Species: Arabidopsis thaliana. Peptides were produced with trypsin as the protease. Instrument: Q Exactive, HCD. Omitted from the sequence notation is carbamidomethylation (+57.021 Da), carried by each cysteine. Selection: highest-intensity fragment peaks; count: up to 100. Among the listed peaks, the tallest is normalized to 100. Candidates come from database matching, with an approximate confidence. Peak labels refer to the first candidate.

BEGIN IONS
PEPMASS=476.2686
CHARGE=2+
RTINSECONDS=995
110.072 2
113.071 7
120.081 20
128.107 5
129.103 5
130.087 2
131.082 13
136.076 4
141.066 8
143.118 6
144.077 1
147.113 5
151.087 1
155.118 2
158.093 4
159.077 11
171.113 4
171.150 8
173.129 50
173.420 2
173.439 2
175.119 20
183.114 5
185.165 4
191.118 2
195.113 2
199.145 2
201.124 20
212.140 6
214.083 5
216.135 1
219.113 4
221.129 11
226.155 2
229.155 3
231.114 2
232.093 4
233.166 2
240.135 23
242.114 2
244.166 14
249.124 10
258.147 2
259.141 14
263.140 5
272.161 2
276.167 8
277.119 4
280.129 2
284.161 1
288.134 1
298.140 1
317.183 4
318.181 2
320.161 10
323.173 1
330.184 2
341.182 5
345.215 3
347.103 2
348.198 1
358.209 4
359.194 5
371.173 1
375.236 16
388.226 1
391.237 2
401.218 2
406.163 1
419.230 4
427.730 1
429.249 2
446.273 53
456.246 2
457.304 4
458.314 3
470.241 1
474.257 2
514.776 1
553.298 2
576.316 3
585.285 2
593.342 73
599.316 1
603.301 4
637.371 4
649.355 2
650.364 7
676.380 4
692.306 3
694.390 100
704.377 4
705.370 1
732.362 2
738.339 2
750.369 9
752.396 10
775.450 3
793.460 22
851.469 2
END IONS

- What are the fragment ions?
  175.119  y1 +R
276.167  y2 +T
375.236  y3 +V
446.273  y4 +A
593.342  y5 +F
694.390  y6 +T
793.460  y7 +V
159.077  b2 +GT
258.147  b3 +V
359.194  b4 +T
158.093  y1-NH3
259.141  y2-NH3
358.209  y3-NH3
429.249  y4-NH3
576.316  y5-NH3
775.450  y7-H2O
388.226  y7-H2O++
141.066  b2-H2O
240.135  b3-H2O
341.182  b4-H2O
131.082  a2
143.118  int(AV-CO)
171.113  int(AV)
173.129  int(TV-CO)
183.114  int(TV-H2O)
191.118  int(FA-CO)
201.124  int(TV)
219.113  int(FA)
221.129  int(TF-CO)
231.114  int(TF-H2O)
249.124  int(TF)
272.161  int(AVT)
318.181  int(FAV)
320.161  int(TFA)
419.230  int(VTFA)
120.081  imm(F)

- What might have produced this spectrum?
  GTVTFAVTR (99%)

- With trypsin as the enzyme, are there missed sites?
  None were missed.

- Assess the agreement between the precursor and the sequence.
  We calculate m/z 476.2665, so the error is +4.3 ppm.

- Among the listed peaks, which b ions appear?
  b2, b3 and b4.